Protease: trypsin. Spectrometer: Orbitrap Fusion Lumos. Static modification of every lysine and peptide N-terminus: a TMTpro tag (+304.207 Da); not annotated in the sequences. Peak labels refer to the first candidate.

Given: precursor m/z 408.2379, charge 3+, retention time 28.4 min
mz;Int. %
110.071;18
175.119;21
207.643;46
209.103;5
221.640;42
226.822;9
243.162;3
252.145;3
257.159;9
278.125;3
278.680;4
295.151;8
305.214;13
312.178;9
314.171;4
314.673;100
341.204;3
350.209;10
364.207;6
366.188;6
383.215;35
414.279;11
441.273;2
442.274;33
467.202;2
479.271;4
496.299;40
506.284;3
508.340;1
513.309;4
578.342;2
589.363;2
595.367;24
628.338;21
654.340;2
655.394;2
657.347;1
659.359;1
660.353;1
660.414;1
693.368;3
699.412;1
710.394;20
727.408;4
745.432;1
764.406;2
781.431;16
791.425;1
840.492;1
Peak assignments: 175.119 (y1 +R); 312.178 (y2 +H); 383.215 (y3 +A); 496.299 (y4 +L); 595.367 (y5 +V); 710.394 (y6 +D); 781.431 (y7 +A); 442.274 (b1 +H); 221.640 (b1^2); 513.309 (b2 +A); 257.159 (b2^2); 628.338 (b3 +D); 314.673 (b3^2); 727.408 (b4 +V); 364.207 (b4^2); 840.492 (b5 +L); 295.151 (y2-NH3); 366.188 (y3-NH3); 479.271 (y4-NH3); 578.342 (y5-NH3); 693.368 (y6-NH3); 764.406 (y7-NH3); 414.279 (a1); 699.412 (a4); 209.103 (int. AH); 110.071 (Imm-H); 305.214 (intact tag)
Assignment: HADVLAHR (almost certain, 99%)
PTMs: only the fixed ones; Theoretical neutral mass: 1221.6903 Da; Cleavages seen: 7 of 7; Neutral mass: 1221.692 Da